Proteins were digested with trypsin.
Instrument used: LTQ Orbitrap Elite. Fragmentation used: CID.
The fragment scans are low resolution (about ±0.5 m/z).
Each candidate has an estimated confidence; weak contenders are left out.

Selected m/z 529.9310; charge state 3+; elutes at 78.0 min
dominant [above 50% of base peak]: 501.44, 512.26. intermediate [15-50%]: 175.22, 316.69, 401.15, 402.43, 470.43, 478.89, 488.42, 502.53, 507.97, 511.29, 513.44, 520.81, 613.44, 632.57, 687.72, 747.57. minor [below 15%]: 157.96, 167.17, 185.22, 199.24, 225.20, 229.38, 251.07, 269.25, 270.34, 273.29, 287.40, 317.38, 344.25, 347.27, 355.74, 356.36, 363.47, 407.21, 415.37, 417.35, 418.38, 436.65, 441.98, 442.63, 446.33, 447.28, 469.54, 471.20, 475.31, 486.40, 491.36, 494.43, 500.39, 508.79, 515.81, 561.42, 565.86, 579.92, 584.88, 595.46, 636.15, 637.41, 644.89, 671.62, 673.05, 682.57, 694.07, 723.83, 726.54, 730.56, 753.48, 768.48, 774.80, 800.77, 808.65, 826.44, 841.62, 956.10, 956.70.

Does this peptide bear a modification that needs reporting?
No, nothing to report.

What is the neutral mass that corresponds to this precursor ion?
Subtract 1.00728 from the m/z and multiply the result by 3: 1586.771 Da.

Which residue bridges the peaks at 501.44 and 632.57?
The residue mass of methionine (M) is 131.04, which matches the gap of 131.13.

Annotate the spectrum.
[(175.22, "y1 +R"), (402.43, "y3 +NL"), (501.44, "y4 +V"), (632.57, "y5 +M"), (747.57, "y6 +D"), (488.42, "y8++ +PM"), (500.39, "b4"), (613.44, "b5 +L"), (355.74, "b6++ +P"), (841.62, "b7 +M"), (956.70, "b8 +D"), (478.89, "b8++"), (270.34, "y2-H2O"), (595.46, "b5-H2O"), (584.88, "b10-H2O++"), (502.53, "y4 M+1")]

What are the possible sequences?
#1 THFNLPMDMVNLR	0.99

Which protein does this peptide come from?
Nebulin-related-anchoring protein (Nrap, Q80XB4), residues 623 to 635.

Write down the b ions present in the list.
b4, b5, b6, b7 and b8.

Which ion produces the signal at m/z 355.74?
What appears at m/z 355.74 is b6++, namely the first 6 residues (THFNLP), charge 2+.